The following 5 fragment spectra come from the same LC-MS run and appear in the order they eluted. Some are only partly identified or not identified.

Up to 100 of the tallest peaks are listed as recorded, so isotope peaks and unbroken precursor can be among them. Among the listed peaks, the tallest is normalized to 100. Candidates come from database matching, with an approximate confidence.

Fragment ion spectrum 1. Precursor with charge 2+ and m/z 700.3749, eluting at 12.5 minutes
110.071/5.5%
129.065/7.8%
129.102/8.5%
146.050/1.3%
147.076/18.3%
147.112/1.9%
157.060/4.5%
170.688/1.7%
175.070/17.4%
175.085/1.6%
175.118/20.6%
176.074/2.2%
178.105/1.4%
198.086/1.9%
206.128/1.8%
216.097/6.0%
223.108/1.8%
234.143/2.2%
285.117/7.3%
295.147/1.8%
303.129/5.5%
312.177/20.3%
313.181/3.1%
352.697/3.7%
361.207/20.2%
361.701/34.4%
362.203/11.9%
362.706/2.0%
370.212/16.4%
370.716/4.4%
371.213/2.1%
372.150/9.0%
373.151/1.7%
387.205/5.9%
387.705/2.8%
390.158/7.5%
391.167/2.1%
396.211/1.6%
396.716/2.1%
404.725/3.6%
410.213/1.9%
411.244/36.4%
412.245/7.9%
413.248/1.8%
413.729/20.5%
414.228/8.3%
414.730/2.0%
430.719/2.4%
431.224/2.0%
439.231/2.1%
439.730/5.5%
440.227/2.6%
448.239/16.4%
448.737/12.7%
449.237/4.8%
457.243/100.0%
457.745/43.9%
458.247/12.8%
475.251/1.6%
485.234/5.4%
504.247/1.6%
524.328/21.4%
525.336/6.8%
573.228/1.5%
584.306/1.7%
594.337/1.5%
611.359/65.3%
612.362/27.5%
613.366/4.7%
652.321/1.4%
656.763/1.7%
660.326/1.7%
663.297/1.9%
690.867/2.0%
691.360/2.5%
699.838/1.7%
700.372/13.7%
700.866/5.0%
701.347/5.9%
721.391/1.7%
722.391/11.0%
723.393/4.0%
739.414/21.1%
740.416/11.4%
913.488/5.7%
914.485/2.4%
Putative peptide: none found

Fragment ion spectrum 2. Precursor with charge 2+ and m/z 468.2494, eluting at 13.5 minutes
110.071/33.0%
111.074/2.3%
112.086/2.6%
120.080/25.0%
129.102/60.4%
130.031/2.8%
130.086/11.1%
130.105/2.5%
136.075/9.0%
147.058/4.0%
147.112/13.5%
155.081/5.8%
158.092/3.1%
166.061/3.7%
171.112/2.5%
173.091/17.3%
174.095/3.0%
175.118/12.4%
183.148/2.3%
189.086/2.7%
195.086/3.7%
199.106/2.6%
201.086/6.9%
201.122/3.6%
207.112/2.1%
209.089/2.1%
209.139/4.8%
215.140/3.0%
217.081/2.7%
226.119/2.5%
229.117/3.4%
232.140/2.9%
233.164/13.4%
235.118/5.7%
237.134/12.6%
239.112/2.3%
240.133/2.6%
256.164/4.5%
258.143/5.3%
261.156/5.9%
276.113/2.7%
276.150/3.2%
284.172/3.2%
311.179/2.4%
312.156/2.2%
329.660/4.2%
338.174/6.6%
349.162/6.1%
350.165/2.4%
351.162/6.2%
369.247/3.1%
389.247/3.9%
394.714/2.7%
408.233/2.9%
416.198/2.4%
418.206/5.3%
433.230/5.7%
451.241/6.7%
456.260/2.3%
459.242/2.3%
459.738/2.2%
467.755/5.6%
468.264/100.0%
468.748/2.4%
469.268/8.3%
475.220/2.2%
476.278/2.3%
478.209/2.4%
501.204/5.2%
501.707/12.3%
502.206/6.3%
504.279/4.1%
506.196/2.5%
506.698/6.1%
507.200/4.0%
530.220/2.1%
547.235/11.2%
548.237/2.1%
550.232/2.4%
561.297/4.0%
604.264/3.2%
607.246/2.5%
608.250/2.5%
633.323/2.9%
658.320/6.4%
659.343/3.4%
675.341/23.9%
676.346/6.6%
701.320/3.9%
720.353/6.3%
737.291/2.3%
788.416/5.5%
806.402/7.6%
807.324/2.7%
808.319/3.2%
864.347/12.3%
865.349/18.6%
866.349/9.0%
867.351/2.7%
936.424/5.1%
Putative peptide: FLDLWNK (0.35)
Ion assignments:
129.10,y1-H2O
120.08,F immonium
675.34,b5
147.11,y1
233.16,a2
130.09,y1-NH3
676.35,b5 isotope
338.17,y5++
658.32,y5-NH3
261.16,b2
788.42,y6
329.66,y5-NH3++
394.71,y6++
130.11,y1-H2O isotope
459.24,prec-H2O++

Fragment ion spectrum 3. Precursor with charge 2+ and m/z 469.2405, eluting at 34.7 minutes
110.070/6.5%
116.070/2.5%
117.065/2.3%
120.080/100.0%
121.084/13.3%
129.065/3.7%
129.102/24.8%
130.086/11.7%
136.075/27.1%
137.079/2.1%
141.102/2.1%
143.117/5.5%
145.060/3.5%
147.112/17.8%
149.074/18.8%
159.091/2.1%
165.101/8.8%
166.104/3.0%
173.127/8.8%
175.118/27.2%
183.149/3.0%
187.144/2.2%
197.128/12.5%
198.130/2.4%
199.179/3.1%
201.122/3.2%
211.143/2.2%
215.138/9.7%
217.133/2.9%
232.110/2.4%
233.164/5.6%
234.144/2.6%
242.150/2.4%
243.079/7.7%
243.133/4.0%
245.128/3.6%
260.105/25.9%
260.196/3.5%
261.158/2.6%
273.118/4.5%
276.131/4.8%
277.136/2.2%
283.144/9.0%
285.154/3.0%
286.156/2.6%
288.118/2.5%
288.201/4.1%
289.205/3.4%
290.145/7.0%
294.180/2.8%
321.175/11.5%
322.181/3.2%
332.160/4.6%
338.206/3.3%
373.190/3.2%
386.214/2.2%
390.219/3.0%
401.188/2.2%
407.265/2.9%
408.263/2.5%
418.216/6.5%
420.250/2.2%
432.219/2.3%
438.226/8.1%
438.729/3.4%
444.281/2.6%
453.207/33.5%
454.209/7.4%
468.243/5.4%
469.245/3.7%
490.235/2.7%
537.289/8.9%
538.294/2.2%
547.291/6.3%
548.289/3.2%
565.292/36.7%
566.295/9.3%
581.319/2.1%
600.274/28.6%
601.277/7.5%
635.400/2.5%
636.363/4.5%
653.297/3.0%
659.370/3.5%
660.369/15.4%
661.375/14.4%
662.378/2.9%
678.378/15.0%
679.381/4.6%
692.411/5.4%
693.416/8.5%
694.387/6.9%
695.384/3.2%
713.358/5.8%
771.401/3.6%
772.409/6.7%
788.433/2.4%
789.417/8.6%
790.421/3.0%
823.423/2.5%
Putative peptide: MQLPFSSK (0.70)
Ion assignments:
120.08,F immonium
565.29,y5
260.11,b2
129.10,y1-H2O
147.11,y1
660.37,y6-H2O
678.38,y6
121.08,F immonium isotope
130.09,y1-NH3
321.18,y3
566.30,y5 isotope
789.42,y7-NH3
243.08,b2-NH3
679.38,y6 isotope
332.16,int(PFS)
469.25,prec++
245.13,int(PF)
322.18,y3 isotope
373.19,b3
183.15,int(LP-CO)
790.42,y7-NH3 isotope
217.13,int(PF-CO)
234.14,y2
232.11,a2
242.15,int(QL)
788.43,y7-H2O
211.14,int(LP)

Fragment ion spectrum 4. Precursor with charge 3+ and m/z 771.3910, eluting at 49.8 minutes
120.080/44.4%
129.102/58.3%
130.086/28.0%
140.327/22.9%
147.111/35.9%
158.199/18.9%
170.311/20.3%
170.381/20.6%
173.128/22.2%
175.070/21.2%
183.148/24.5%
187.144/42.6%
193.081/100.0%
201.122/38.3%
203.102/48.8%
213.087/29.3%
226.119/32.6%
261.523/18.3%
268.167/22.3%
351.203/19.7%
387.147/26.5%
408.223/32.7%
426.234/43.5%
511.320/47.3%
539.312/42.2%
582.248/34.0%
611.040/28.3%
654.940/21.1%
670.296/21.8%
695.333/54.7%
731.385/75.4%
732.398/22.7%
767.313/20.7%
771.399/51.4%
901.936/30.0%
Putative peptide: none found

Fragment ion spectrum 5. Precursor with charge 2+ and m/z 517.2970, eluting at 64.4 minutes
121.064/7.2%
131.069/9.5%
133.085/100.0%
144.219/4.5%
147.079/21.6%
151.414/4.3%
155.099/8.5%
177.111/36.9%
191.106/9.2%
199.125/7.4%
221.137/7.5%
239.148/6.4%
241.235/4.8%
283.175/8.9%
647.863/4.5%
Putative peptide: none found

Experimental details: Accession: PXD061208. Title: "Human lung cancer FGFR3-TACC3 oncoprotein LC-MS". The biological source of the sample is Homo sapiens. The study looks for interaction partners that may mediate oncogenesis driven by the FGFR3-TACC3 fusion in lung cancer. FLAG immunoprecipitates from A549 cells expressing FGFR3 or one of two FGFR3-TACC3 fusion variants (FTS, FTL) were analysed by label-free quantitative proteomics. RIPA lysis, anti-FLAG M2 bead immunoprecipitation, FASP trypsin digestion; nanoLC (C18, 60 min gradient) on Orbitrap Exploris 480 with FAIMS (-40/-60 V), DDA HCD, label-free. Recorded for this sample: strain: A549; material: cell lysate immunoprecipitate; extract: anti-FLAG immunoprecipitation. Protease used: trypsin. Note that the data were acquired on Orbitrap Exploris 480 with HCD fragmentation.